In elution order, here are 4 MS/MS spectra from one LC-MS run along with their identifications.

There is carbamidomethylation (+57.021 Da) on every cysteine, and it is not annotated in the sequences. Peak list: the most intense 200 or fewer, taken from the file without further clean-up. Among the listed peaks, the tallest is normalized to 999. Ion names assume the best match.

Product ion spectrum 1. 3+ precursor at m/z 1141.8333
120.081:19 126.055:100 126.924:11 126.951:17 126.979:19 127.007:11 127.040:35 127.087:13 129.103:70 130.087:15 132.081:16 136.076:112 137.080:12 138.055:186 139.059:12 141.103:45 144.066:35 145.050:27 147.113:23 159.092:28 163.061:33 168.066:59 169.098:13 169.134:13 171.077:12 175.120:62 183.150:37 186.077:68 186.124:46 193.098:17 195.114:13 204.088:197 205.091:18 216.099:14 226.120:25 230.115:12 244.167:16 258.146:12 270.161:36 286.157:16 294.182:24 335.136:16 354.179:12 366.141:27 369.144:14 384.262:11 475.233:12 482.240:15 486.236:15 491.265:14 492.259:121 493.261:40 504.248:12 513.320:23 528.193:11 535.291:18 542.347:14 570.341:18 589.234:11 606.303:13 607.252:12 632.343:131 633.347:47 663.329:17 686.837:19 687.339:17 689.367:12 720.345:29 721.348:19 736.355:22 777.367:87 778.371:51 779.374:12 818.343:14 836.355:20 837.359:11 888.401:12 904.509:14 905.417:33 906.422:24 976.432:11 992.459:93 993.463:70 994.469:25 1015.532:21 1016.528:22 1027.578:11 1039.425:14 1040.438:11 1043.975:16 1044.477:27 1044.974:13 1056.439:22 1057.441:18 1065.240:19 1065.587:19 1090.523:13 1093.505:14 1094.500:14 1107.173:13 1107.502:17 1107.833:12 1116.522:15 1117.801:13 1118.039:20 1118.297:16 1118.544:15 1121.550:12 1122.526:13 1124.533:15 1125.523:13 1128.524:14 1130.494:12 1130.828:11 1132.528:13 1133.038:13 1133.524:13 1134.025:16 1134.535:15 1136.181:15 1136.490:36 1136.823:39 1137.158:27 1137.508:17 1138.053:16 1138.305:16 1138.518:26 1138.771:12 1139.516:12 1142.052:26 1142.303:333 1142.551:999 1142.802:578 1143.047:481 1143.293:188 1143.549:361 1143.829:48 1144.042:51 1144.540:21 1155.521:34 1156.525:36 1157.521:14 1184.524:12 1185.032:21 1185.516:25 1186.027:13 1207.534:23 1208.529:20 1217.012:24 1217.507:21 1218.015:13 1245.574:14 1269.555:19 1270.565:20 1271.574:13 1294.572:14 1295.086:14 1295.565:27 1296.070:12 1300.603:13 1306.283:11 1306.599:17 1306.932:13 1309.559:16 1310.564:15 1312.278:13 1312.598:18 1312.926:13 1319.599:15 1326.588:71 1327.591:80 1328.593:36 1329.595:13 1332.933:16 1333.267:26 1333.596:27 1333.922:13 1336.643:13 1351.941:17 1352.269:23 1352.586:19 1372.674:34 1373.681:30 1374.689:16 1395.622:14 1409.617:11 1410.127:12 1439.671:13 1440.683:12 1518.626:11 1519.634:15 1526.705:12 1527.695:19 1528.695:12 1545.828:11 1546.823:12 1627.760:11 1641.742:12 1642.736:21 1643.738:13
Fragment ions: 136.076 immonium Y | 137.080 immonium Y M+1 | 175.120 y1 | 258.146 int. SLG | 335.136 int. GNY | 475.233 y4-NH3 | 492.259 y4 | 493.261 y4 M+1 | 589.234 b7-H2O | 606.303 y5 | 607.252 b7 | 663.329 y6 | 720.345 y7 | 721.348 y7 M+1 | 777.367 y8 | 778.371 y8 M+1 | 779.374 y8 M+2 | 818.343 b9-H2O | 836.355 b9 | 837.359 b9 M+1 | 888.401 y9-NH3 | 905.417 y9 | 906.422 y9 M+1 | 992.459 y10 | 993.463 y10 M+1 | 994.469 y10 M+2 | 1039.425 b11-NH3 | 1040.438 b11-NH3 M+1 | 1056.439 b11 | 1057.441 b11 M+1 | 1137.508 y11-H2O | 1155.521 y11 | 1156.525 y11 M+1 | 1157.521 y11 M+2 | 1184.524 y23^2 | 1185.032 y23^2 M+1 | 1269.555 y12 | 1270.565 y12 M+1 | 1271.574 y12 M+2 | 1294.572 y25^2 | 1309.559 y13-NH3 | 1310.564 y13-NH3 M+1 | 1326.588 y13 | 1327.591 y13 M+1 | 1328.593 y13 M+2 | 1329.595 y13 M+3 | 1439.671 y14 | 1440.683 y14 M+1 | 1518.626 b16 | 1519.634 b16 M+1 | 1526.705 y15 | 1641.742 y16 | 1642.736 y16 M+1 | 1643.738 y16 M+2
Peptide call: GSQGGGYTQGYGGGYQTYDSLGNYSQGGGNPGYR 0.90
Modifications: none; Formula: C146H203N43O54; Matched intensity: 20%; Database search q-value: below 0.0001; Protein's organism: Bombyx mori

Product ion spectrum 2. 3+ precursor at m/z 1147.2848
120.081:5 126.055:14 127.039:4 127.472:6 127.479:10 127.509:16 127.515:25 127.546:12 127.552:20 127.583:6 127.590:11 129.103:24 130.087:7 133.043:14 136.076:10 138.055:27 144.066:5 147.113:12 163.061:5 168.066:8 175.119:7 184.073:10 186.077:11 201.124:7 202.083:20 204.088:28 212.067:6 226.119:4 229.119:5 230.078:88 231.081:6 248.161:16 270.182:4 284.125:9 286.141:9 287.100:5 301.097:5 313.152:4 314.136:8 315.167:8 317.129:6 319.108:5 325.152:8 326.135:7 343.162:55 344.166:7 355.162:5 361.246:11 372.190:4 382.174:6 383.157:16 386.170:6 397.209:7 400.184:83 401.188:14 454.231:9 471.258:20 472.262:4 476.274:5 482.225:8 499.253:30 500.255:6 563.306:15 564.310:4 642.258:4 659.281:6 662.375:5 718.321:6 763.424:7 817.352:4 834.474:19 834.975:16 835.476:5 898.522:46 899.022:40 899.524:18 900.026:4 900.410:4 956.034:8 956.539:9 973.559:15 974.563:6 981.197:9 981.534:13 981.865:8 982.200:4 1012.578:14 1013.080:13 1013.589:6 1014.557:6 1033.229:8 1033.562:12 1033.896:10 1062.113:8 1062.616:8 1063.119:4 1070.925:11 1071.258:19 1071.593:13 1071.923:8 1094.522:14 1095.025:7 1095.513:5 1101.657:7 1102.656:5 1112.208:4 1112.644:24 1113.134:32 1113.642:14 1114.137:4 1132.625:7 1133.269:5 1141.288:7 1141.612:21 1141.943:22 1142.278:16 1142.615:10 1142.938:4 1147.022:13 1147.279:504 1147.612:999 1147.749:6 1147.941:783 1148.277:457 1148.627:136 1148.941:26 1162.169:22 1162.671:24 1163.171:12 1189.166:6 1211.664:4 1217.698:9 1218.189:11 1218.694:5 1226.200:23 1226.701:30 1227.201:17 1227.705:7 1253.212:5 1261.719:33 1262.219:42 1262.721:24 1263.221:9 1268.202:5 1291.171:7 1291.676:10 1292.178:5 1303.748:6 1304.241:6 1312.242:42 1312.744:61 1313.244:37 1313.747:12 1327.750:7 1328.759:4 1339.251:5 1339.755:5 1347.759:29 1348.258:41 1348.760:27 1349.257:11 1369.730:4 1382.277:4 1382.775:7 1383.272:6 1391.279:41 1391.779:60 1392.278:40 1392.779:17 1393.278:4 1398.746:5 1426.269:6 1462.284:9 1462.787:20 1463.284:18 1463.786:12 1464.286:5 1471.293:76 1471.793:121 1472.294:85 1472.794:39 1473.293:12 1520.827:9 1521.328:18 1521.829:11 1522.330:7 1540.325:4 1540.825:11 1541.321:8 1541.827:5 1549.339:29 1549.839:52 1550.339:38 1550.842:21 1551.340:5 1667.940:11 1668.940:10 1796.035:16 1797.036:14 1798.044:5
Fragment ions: 129.103 y1-H2O | 130.087 y1-NH3 | 133.043 immonium C(cam) | 147.113 y1 | 201.124 int. VT | 202.083 a2 | 212.067 b2-H2O | 229.119 int. DL | 230.078 b2 | 231.081 b2 M+1 | 248.161 y2 | 270.182 int. LGV | 286.141 int. DLG | 301.097 int. CSA-H2O | 315.167 a3 | 317.129 int. GVC | 319.108 int. CSA | 325.152 b3-H2O | 326.135 b3-NH3 | 343.162 b3 | 344.166 b3 M+1 | 361.246 y3 | 372.190 a4 | 382.174 b4-H2O | 383.157 b4-NH3 | 400.184 b4 | 401.188 b4 M+1 | 471.258 a5 | 472.262 a5 M+1 | 476.274 y4 | 482.225 b5-NH3 | 499.253 b5 | 500.255 b5 M+1 | 563.306 y5 | 564.310 y5 M+1 | 642.258 b6-NH3 | 659.281 b6 | 662.375 y6 | 763.424 y7 | 817.352 b8 | 834.474 y15^2 | 834.975 y15^2 M+1 | 835.476 y15^2 M+2 | 898.522 y16^2 | 899.022 y16^2 M+1 | 899.524 y16^2 M+2 | 900.026 y16^2 M+3 | 956.034 y17^2 | 956.539 y17^2 M+1 | 973.559 y9 | 974.563 y9 M+1 | 1012.578 y18^2 | 1013.080 y18^2 M+1 | 1013.589 y18^2 M+2 | 1033.229 y29^3 | 1033.562 y29^3 M+1 | 1033.896 y29^3 M+2 | 1062.113 y19^2 | 1062.616 y19^2 M+1 | 1063.119 y19^2 M+2 | 1070.925 y30^3 | 1071.258 y30^3 M+1 | 1071.593 y30^3 M+2 | 1071.923 y30^3 M+3 | 1101.657 y10 | 1102.656 y10 M+1 | 1112.644 y20^2 | 1141.612 prec-NH3^3 | 1141.943 prec-NH3^3 M+1 | 1142.278 prec-NH3^3 M+2 | 1142.615 prec-NH3^3 M+3 | 1147.279 prec^3 | 1147.612 prec^3 M+1 | 1147.941 prec^3 M+2 | 1148.277 prec^3 M+3 | 1162.169 y21^2 | 1162.671 y21^2 M+1 | 1163.171 y21^2 M+2 | 1226.200 y22^2 | 1226.701 y22^2 M+1 | 1227.201 y22^2 M+2 | 1227.705 y22^2 M+3 | 1253.212 y23-NH3^2 | 1261.719 y23^2 | 1262.219 y23^2 M+1 | 1262.721 y23^2 M+2 | 1263.221 y23^2 M+3 | 1312.242 y24^2 | 1312.744 y24^2 M+1 | 1313.244 y24^2 M+2 | 1313.747 y24^2 M+3 | 1327.750 y12 | 1328.759 y12 M+1 | 1339.251 y25-NH3^2 | 1339.755 y25-NH3^2 M+1 | 1347.759 y25^2 | 1348.258 y25^2 M+1 | 1348.760 y25^2 M+2 | 1349.257 y25^2 M+3 | 1382.277 y26-H2O^2 | 1382.775 y26-H2O^2 M+1 | 1383.272 y26-H2O^2 M+2 | 1391.279 y26^2 | 1391.779 y26^2 M+1 | 1392.278 y26^2 M+2 | 1392.779 y26^2 M+3 | 1462.284 y27-H2O^2 | 1462.787 y27-NH3^2 | 1463.284 y27-NH3^2 M+1 | 1463.786 y27-NH3^2 M+2 | 1464.286 y27-NH3^2 M+3 | 1471.293 y27^2 | 1471.793 y27^2 M+1 | 1472.294 y27^2 M+2 | 1472.794 y27^2 M+3 | 1520.827 y28^2 | 1521.328 y28^2 M+1 | 1521.829 y28^2 M+2 | 1522.330 y28^2 M+3 | 1540.825 y29-NH3^2 | 1541.321 y29-NH3^2 M+1 | 1541.827 y29-NH3^2 M+2 | 1549.339 y29^2 | 1549.839 y29^2 M+1 | 1550.339 y29^2 M+2 | 1550.842 y29^2 M+3 | 1667.940 y15 | 1668.940 y15 M+1 | 1796.035 y16 | 1797.036 y16 M+1 | 1798.044 y16 M+2
Peptide call: NDLGVCSATAQVTVLDKPSRPEKPLTVSDITK 0.99
Modifications: only the fixed ones; Formula: C147H251N41O51S; Matched intensity: 87%; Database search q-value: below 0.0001

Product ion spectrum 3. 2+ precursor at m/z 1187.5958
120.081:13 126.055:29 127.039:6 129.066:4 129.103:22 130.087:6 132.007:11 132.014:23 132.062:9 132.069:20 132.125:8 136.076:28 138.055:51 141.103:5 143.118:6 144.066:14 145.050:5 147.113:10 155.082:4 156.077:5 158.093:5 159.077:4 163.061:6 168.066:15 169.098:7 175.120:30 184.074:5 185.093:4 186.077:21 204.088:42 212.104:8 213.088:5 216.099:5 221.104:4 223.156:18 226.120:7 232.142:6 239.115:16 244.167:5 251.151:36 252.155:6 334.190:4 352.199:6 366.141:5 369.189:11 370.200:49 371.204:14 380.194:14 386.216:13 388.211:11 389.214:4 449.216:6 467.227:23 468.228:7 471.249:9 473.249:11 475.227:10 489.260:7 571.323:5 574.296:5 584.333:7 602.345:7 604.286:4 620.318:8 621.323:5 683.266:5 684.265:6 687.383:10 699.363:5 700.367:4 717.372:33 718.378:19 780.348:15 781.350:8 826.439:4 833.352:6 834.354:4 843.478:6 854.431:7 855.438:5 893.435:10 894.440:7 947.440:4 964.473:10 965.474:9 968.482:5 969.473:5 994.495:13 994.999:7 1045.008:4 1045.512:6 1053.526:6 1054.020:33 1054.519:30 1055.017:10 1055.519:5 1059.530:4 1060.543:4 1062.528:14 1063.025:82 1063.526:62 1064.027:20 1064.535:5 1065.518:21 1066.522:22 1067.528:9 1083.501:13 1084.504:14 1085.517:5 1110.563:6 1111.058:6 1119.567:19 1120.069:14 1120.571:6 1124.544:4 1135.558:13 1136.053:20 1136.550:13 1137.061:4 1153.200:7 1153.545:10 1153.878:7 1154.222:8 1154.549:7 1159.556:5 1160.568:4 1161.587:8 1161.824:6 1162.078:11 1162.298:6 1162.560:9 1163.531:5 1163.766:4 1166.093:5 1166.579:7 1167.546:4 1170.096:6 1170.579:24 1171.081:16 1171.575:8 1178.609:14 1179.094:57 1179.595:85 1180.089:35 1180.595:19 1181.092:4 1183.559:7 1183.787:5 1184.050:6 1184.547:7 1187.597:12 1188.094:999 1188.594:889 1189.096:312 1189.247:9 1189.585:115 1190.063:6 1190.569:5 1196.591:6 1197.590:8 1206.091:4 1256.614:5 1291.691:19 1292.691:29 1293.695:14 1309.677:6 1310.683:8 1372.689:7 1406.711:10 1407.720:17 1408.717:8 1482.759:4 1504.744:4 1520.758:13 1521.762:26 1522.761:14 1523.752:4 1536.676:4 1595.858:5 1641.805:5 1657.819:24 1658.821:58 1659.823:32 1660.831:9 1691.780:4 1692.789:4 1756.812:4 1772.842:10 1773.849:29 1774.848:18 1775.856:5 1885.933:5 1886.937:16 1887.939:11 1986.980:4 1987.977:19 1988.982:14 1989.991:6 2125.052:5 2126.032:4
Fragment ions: 120.081 immonium F | 158.093 y1-NH3 | 175.120 y1 | 223.156 a2 | 251.151 b2 | 252.155 b2 M+1 | 334.190 int. LHT-H2O | 352.199 int. LHT | 369.189 y3-NH3 | 370.200 b3-H2O | 371.204 b3-H2O M+1 | 386.216 y3 | 388.211 b3 | 389.214 b3 M+1 | 467.227 int. HTLD | 468.228 int. HTLD M+1 | 471.249 b4-H2O | 473.249 y4 | 489.260 b4 | 584.333 b5-H2O | 602.345 b5 | 620.318 y5 | 621.323 y5 M+1 | 699.363 b6-H2O | 700.367 b6-H2O M+1 | 717.372 b6 | 718.378 b6 M+1 | 780.348 y6 | 781.350 y6 M+1 | 826.439 a7 | 854.431 b7 | 855.438 b7 M+1 | 893.435 y7 | 894.440 y7 M+1 | 947.440 y8-NH3 | 964.473 y8 | 965.474 y8 M+1 | 968.482 b8 | 1053.526 y18-H2O^2 | 1054.020 y18-NH3^2 | 1054.519 y18-NH3^2 M+1 | 1055.017 y18-NH3^2 M+2 | 1055.519 y18-NH3^2 M+3 | 1062.528 y18^2 | 1065.518 y9 | 1066.522 y9 M+1 | 1067.528 y9 M+2 | 1083.501 b9 | 1084.504 b9 M+1 | 1085.517 b9 M+2 | 1110.563 y19-NH3^2 | 1111.058 y19-NH3^2 M+1 | 1161.587 y10-NH3 | 1178.609 y10 | 1187.597 prec^2 | 1196.591 b10 | 1197.590 b10 M+1 | 1291.691 y11 | 1292.691 y11 M+1 | 1293.695 y11 M+2 | 1309.677 b11 | 1310.683 b11 M+1 | 1406.711 y12 | 1520.758 y13 | 1657.819 y14 | 1772.842 y15 | 1885.933 y16 | 1986.980 y17
Peptide call: HLHTLDHNDIITALCFSPNR 0.99
Modifications: only the fixed ones; Formula: C103H160N32O31S; Matched intensity: 18%; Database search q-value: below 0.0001

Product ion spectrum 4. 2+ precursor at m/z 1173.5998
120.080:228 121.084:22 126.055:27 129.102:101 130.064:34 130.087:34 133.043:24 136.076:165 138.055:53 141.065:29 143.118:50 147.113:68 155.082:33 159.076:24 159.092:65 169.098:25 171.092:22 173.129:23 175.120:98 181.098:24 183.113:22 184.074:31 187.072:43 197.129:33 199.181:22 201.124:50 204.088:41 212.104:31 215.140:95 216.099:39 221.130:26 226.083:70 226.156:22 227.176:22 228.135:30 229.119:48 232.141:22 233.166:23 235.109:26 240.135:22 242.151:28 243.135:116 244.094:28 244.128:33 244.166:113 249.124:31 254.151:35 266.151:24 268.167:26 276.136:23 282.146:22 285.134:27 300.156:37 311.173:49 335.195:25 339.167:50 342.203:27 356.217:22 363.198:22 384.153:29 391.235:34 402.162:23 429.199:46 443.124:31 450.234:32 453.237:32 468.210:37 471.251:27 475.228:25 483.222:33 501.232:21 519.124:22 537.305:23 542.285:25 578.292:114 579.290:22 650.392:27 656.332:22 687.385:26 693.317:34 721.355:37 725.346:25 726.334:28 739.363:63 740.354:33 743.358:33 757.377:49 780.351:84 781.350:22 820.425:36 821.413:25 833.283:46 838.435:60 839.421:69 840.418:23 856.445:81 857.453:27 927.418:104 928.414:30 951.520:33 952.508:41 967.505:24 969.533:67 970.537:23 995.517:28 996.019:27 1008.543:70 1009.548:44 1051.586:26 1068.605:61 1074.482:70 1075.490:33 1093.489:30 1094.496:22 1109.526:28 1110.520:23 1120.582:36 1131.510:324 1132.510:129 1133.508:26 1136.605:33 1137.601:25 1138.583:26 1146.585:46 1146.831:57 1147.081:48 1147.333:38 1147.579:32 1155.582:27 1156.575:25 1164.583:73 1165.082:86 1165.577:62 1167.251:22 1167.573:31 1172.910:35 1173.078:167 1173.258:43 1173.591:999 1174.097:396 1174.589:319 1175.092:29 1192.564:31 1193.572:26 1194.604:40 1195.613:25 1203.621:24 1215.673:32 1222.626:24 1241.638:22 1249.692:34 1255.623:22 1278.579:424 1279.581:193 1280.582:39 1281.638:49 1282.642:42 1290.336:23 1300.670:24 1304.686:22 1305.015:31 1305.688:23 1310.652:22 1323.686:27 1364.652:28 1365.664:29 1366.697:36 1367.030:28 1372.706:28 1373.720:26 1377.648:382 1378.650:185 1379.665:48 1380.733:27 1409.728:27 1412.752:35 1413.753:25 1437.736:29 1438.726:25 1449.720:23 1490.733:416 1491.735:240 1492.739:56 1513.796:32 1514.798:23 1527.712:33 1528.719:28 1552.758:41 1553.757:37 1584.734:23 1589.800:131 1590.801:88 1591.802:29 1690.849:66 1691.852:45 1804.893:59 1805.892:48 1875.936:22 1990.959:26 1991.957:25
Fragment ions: 120.080 immonium F | 121.084 immonium F M+1 | 159.076 int. DA-CO | 173.129 int. TV-CO | 175.120 y1 | 183.113 int. TV-H2O | 187.072 int. DA | 199.181 int. LI-CO | 201.124 int. TV | 215.140 a2 | 216.099 int. NT | 227.176 int. LI | 229.119 int. ID | 235.109 int. FS | 243.135 b2 | 244.094 int. DQ | 300.156 int. IDA | 342.203 int. LID | 356.217 b3 | 363.198 y3 | 402.162 int. DANT | 450.234 y4 | 453.237 b4-H2O | 471.251 b4 | 542.285 b5 | 578.292 y5 | 579.290 y5 M+1 | 656.332 b6 | 693.317 y6 | 739.363 b7-H2O | 740.354 b7-NH3 | 757.377 b7 | 780.351 y7 | 781.350 y7 M+1 | 838.435 b8-H2O | 839.421 b8-NH3 | 840.418 b8-NH3 M+1 | 856.445 b8 | 857.453 b8 M+1 | 927.418 y8 | 928.414 y8 M+1 | 951.520 b9-H2O | 952.508 b9-NH3 | 969.533 b9 | 970.537 b9 M+1 | 1068.605 b10 | 1074.482 y9 | 1075.490 y9 M+1 | 1131.510 y10 | 1132.510 y10 M+1 | 1133.508 y10 M+2 | 1164.583 prec-H2O^2 | 1165.082 prec-H2O^2 M+1 | 1165.577 prec-H2O^2 M+2 | 1173.591 prec^2 | 1174.097 prec^2 M+1 | 1174.589 prec^2 M+2 | 1175.092 prec^2 M+3 | 1215.673 b11 | 1278.579 y11 | 1279.581 y11 M+1 | 1280.582 y11 M+2 | 1377.648 y12 | 1378.650 y12 M+1 | 1379.665 y12 M+2 | 1490.733 y13 | 1491.735 y13 M+1 | 1492.739 y13 M+2 | 1589.800 y14 | 1590.801 y14 M+1 | 1591.802 y14 M+2 | 1690.849 y15 | 1691.852 y15 M+1 | 1804.893 y16 | 1805.892 y16 M+1 | 1875.936 y17 | 1990.959 y18 | 1991.957 y18 M+1
Peptide call: ELIDANTVIVFGFFSDQSSTR 0.99
Modifications: none; Formula: C105H160N26O35; Matched intensity: 63%; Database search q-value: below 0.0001; Protein's organism: Bombyx mori

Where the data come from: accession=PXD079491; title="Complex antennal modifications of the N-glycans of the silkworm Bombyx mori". Species: Bombyx mori. The study characterises the N-glycome and N-glycoproteome of the silkworm Bombyx mori larvae and pupae, including virus-susceptible and virus-resistant strains, and finds glucuronylated and phosphorylcholine-modified glycans. The deposited run is a HILIC-enriched tryptic glycopeptide sample used to identify which proteins carry these glycans. Experimental condition: extract: HILIC glycopeptide enrichment, trypsin in-solution digest. For digestion, trypsin was used. Spectra were recorded on Q Exactive HF using HCD fragmentation.